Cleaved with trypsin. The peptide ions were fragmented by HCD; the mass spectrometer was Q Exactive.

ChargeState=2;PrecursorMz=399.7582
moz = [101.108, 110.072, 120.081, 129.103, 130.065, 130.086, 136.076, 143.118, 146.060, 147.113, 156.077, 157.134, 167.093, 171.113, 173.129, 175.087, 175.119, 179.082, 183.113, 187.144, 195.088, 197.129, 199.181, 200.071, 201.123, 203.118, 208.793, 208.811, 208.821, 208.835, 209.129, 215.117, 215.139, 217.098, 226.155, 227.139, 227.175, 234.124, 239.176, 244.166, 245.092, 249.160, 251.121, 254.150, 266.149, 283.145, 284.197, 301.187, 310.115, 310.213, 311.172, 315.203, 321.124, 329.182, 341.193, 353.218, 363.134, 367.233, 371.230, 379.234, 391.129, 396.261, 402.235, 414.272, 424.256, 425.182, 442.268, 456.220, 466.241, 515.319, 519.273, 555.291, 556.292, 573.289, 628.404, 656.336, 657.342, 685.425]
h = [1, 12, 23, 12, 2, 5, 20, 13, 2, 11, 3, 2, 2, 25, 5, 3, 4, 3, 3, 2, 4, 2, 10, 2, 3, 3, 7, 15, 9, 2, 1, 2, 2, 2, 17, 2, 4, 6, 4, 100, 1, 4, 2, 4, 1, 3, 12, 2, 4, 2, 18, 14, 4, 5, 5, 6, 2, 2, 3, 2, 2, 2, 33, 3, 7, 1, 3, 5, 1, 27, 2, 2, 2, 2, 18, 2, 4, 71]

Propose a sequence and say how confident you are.
- GLTLIGPK [probable]

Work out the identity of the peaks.
101.108 imm K | 129.103 y1-H2O | 130.086 y1-NH3 | 143.118 a2 | 147.113 y1 | 171.113 b2 | 226.155 y2-H2O | 227.139 y2-NH3 | 244.166 y2 | 254.150 b3-H2O | 284.197 internal LIG | 301.187 y3 | 367.233 b4-H2O | 396.261 y4-H2O | 414.272 y4 | 628.404 y6